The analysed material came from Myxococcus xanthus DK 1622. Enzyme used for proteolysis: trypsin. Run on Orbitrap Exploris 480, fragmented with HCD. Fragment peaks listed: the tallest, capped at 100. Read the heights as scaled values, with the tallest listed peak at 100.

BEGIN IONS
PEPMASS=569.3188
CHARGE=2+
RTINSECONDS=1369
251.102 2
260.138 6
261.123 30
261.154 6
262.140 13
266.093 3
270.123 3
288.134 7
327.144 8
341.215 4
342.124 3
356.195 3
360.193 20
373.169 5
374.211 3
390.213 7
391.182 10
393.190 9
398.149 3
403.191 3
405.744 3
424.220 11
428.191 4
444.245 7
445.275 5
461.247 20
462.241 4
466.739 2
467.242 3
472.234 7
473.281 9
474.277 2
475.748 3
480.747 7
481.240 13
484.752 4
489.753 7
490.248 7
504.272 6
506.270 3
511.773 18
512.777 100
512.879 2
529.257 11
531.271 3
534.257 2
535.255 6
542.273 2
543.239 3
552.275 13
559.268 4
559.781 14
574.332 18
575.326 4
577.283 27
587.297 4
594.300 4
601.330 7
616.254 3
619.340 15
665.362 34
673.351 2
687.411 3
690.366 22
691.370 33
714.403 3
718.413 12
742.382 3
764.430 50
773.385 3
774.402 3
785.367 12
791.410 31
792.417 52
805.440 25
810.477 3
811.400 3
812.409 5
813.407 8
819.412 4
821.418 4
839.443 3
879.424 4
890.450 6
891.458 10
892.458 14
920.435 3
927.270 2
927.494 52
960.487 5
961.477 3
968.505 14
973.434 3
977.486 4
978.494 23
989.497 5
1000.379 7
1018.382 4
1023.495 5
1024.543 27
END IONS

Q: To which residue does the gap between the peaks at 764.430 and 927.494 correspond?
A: Gap of 163.064 observed, consistent with residue mass 163.063 for tyrosine (Y).

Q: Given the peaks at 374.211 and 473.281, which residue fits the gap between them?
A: For a gap of 99.070, the match is valine (V), with residue mass 99.068.

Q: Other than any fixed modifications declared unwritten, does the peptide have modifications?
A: None.

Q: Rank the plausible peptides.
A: IPYVIQYNK
Assignment confidence: near certain
Competing matches: nothing close

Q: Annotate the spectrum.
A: 261.154 [y_2+], 424.220 [y_3+], 552.275 [y_4+], 665.362 [y_5+], 764.430 [y_6+], 927.494 [y_7+], 1024.543 [y_8+], 512.777 [y_8++], 374.211 [b_3+], 473.281 [b_4+], 535.255 [y_4-NH3+], 504.272 [y_8-NH3++], 356.195 [b_3-H2O+], 360.193 [int PYV]

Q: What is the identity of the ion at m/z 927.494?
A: Assignment for m/z 927.494: y_7+, i.e. the last 7 residues (YVIQYNK), charge 1+.

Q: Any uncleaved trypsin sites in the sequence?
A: It has none.

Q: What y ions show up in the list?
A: y2, y3, y4, y5, y6, y7 and y8.

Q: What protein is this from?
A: Mutual gliding-motility protein MglA (mglA, Q1DB04), residues 134 to 142.